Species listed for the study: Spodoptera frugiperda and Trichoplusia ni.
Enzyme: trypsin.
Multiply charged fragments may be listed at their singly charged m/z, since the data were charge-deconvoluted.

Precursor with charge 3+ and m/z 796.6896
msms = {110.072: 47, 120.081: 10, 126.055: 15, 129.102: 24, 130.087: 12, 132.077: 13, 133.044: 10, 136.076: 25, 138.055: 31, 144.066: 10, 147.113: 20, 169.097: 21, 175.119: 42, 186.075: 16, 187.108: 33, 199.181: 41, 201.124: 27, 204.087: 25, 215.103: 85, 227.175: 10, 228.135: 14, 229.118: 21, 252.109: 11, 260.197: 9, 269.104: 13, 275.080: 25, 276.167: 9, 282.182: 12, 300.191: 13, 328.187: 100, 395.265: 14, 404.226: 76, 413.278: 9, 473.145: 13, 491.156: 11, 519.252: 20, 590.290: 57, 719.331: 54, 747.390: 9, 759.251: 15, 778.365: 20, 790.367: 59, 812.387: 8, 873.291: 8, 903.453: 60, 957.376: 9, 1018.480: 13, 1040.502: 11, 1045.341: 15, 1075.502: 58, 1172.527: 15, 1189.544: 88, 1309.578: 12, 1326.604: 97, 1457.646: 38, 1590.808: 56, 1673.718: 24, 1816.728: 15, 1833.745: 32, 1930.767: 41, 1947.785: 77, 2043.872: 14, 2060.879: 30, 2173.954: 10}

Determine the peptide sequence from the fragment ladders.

The 3+ precursor ion, m/z 796.6896, has neutral mass 2387.047 Da.

y ladder (C-terminus first), start = water + proton (19.018):
y1 175.119: +156.101 = R
y2 276.167: +101.048 = T
y3 404.226: +128.059 = Q
y4 519.252: +115.026 = D
y5 590.290: +71.038 = A
y6 719.331: +129.041 = E
y7 790.367: +71.036 = A
y8 903.453: +113.086 = L/I
y9 1018.480: +115.027 = D
y10 1075.502: +57.022 = G
y11 1189.544: +114.042 = N
y12 1326.604: +137.060 = H
y13 1457.646: +131.042 = M
y15 1673.718: +216.072 = maybe D + T, or E + S; order not shown
y16 1833.745: +160.027 = C(+57.02)
y17 1947.785: +114.040 = N
y18 2060.879: +113.094 = L/I
y19 2173.954: +113.075 = L/I
Subtract the last y ion from the whole peptide (MH+): 214.10 = maybe D + V; order not shown

We read the b series from the N-terminus, starting from a proton (1.007):
b2 215.103: +214.096 = maybe D + V; order not shown
b3 328.187: +113.084 = L/I

Combined: <gap 214.096>LLNC(+57.02)<gap 216.072>MHNGDLAEADQTR. These steps give only the mass of each gap. I and L are not distinguished.

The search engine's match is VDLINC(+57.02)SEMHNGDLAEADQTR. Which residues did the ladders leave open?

214.096: VD, 214.095 by calculation
216.072: SE, 216.075 by calculation
Total: 2387.048 Da calculated, 2387.047 Da from the precursor.

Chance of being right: 0.99
Interpreted peaks: 110.07 H immonium, 133.04 C(cam) immonium, 175.12 y1, 187.11 a2, 199.18 internal LI-CO, 201.12 internal DL-CO, 215.10 b2, 227.18 internal LI, 228.14 internal IN, 229.12 internal DL, 252.11 internal HN, 275.08 internal NC(+57.02), 276.17 y2, 300.19 a3, 328.19 b3, 404.23 y3, 491.16 internal NC(+57.02)SE, 519.25 y4, 590.29 y5, 719.33 y6, 790.37 y7, 903.45 y8, 1018.48 y9, 1075.50 y10, 1172.53 y11-NH3, 1189.54 y11, 1309.58 y12-NH3, 1326.60 y12, 1457.65 y13, 1673.72 y15, 1816.73 y16-NH3, 1833.75 y16, 1930.77 y17-NH3, 1947.79 y17, 2060.88 y18, 2173.95 y19